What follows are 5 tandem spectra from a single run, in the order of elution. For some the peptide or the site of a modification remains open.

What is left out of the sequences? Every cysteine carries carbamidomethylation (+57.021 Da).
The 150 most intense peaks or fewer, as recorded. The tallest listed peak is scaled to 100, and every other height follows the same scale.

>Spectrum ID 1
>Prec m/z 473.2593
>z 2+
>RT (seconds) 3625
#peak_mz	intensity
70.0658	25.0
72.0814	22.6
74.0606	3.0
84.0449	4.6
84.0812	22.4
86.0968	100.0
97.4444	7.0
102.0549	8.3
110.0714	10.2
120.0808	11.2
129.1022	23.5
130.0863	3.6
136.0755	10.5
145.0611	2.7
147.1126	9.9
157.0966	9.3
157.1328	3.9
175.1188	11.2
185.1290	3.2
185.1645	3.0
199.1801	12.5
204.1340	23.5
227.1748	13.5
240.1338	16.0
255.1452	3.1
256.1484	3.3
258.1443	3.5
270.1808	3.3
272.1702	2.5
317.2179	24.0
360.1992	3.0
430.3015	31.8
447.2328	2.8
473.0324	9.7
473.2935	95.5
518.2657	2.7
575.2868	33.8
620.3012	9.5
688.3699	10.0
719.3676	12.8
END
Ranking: {"KELQSQGR": "95%"}
Monoisotopic mass: 944.5039 Da
Matched intensity: 35%
Precursor neutral mass: 944.504 Da
Labelled peaks: 84.04 [immonium E-H2O], 84.08 [immonium K-NH3], 86.10 [immonium L/I], 102.05 [immonium E], 175.12 [y1], 240.13 [b2-H2O], 258.14 [b2], 360.20 [y3], 447.23 [y4], 575.29 [y5], 688.37 [y6]

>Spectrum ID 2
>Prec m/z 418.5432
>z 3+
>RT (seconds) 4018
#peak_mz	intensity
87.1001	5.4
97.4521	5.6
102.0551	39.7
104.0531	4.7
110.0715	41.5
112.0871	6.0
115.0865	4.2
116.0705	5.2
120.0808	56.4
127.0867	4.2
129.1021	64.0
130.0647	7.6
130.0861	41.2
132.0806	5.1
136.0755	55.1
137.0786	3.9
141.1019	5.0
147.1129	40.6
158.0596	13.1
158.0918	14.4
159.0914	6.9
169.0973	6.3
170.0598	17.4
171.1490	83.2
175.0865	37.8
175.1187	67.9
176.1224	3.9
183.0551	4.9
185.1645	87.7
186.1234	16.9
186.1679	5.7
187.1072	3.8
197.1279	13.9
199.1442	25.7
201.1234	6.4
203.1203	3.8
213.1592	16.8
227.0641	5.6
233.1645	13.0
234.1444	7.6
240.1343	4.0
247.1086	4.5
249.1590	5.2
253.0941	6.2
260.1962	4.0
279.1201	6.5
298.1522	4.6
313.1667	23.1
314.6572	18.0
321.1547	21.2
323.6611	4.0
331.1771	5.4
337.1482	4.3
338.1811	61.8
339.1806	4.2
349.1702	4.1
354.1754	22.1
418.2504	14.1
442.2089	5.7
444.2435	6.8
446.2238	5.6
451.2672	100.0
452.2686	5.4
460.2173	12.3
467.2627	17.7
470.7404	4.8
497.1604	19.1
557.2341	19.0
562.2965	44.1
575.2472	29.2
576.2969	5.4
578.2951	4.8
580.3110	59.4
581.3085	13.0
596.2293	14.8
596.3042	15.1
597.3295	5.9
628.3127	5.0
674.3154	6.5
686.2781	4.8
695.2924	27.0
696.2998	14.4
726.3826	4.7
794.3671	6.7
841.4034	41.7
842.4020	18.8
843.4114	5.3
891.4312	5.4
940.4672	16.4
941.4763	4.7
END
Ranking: {"W(+15.99)KEDVELYR": "50%", "KW(+15.99)EDVELYR": "20%"}
These differ by one swap of neighbours.
Precursor neutral mass: 1252.608 Da
Labelled peaks under the best match: 102.06 [immonium E], 112.09 [immonium R-NH3], 136.08 [immonium Y], 137.08 [immonium Y iso1], 158.09 [y1-NH3], 159.09 [immonium W], 175.09 [a1], 175.12 [y1], 176.12 [y1 iso1], 279.12 [b4-H2O²⁺], 313.17 [b2-H2O], 321.15 [y2-NH3], 331.18 [b2], 338.18 [y2], 442.21 [b3-H2O], 451.27 [y3], 452.27 [y3 iso1], 460.22 [b3], 557.23 [b4-H2O], 562.30 [y4-H2O], 575.25 [b4], 580.31 [y4], 674.32 [b5]

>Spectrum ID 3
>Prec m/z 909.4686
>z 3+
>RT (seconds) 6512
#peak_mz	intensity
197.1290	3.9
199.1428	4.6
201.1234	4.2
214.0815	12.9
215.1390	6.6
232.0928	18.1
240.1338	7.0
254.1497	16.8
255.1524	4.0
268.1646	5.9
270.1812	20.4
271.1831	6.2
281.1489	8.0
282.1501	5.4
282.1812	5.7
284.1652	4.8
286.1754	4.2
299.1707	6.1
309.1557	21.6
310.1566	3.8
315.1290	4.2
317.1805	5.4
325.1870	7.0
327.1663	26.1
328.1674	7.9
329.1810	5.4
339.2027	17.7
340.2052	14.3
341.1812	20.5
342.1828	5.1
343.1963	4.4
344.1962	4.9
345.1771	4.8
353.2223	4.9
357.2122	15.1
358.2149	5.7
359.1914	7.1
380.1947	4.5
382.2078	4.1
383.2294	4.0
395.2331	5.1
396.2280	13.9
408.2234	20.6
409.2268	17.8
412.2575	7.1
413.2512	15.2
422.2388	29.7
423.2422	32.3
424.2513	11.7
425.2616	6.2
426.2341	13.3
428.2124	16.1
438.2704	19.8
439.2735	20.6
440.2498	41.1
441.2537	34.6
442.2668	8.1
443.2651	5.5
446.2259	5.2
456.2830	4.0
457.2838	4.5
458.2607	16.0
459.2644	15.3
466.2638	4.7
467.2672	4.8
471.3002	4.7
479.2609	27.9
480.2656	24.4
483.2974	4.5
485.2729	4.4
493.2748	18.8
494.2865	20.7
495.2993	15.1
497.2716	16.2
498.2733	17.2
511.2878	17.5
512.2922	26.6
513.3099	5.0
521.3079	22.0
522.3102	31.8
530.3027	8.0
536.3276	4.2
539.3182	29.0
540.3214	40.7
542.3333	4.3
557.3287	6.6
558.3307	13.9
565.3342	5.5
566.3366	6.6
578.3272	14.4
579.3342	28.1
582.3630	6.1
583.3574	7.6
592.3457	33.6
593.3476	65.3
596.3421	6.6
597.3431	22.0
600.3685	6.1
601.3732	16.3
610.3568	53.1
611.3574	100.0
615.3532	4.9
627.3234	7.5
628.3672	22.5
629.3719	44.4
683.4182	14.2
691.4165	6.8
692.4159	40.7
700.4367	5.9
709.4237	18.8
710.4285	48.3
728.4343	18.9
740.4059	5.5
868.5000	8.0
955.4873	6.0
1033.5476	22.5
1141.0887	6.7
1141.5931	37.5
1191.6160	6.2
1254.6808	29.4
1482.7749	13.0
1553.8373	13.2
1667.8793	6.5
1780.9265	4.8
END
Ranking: {"SGSLTSQGVELNADILGTDKINTGAHK": "99%"}
Monoisotopic mass: 2725.3883 Da
Matched intensity: 15%
Precursor neutral mass: 2725.384 Da
Labelled peaks: 214.08 [b3-H2O], 232.09 [b3], 317.18 [a4], 327.17 [b4-H2O], 328.17 [b4-H2O iso1], 345.18 [b4], 426.23 [y8-NH3²⁺], 428.21 [b5-H2O], 446.23 [b5], 627.32 [y6], 740.41 [y7], 868.50 [y8], 955.49 [y18²⁺], 1033.55 [y20²⁺], 1141.09 [y22²⁺], 1141.59 [y11], 1191.62 [y23²⁺], 1254.68 [y12], 1482.77 [y14], 1553.84 [y15], 1667.88 [y16], 1780.93 [y17]

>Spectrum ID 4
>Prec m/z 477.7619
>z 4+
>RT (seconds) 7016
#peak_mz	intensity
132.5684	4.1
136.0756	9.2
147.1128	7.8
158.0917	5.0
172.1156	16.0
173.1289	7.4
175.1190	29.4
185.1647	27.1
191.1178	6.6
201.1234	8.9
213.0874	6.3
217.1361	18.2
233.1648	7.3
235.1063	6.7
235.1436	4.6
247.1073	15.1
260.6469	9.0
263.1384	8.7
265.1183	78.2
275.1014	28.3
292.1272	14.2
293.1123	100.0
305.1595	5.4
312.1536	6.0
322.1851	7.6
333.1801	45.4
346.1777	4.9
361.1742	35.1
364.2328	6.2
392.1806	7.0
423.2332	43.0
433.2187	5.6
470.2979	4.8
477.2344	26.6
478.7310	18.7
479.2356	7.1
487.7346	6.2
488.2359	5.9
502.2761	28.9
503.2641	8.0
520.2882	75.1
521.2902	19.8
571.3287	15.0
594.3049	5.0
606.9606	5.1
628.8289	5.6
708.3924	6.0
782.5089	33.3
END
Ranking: {"DPVHTVSHTVISLPTFR via the M+2 peak": "90%"}
Monoisotopic mass: 1905.0108 Da
Matched intensity: 30%
Precursor neutral mass: 1907.018 Da (M+2 peak)
Labelled peaks: 158.09 [y1-NH3], 175.12 [y1], 213.09 [b2], 260.65 [y4²⁺], 305.16 [y2-NH3], 312.15 [b3], 322.19 [y2], 346.18 [internal PTF], 423.23 [y3], 487.73 [b9²⁺], 488.24 [b9²⁺ iso1], 502.28 [y4-H2O], 503.26 [y4-NH3], 520.29 [y4], 521.29 [y4 iso1]

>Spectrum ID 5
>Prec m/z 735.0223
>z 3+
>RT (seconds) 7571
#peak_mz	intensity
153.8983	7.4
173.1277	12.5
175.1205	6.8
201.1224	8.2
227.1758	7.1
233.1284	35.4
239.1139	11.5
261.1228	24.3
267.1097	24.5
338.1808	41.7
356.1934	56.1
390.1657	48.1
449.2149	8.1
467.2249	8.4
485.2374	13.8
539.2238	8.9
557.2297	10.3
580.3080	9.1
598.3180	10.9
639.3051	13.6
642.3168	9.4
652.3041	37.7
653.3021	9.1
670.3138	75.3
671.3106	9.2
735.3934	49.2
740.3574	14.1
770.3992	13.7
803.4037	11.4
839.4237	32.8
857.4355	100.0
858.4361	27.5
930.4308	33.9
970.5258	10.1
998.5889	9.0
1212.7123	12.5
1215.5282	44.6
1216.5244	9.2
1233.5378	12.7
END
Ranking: {"GSTSHSLPYESSISTALEHTV": "90%"}
Monoisotopic mass: 2202.0441 Da
Matched intensity: 82%
Precursor neutral mass: 2202.045 Da
Labelled peaks: 201.12 [y2-H2O], 233.13 [internal PY-CO], 239.11 [internal HT], 261.12 [internal PY], 267.11 [internal EH], 338.18 [y3-H2O], 356.19 [y3], 390.17 [internal PYE], 467.22 [y4-H2O], 485.24 [y4], 539.22 [b6-H2O], 557.23 [b6], 580.31 [y5-H2O], 598.32 [y5], 642.32 [a7], 652.30 [b7-H2O], 653.30 [b7-H2O iso1], 670.31 [b7], 770.40 [y7], 839.42 [y8-H2O], 857.44 [y8], 858.44 [y8 iso1], 930.43 [b9], 970.53 [y9], 1215.53 [b12-H2O], 1216.52 [b12-H2O iso1], 1233.54 [b12]

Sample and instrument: Protein digestion was performed with trypsin. Source instrument: Q Exactive Plus.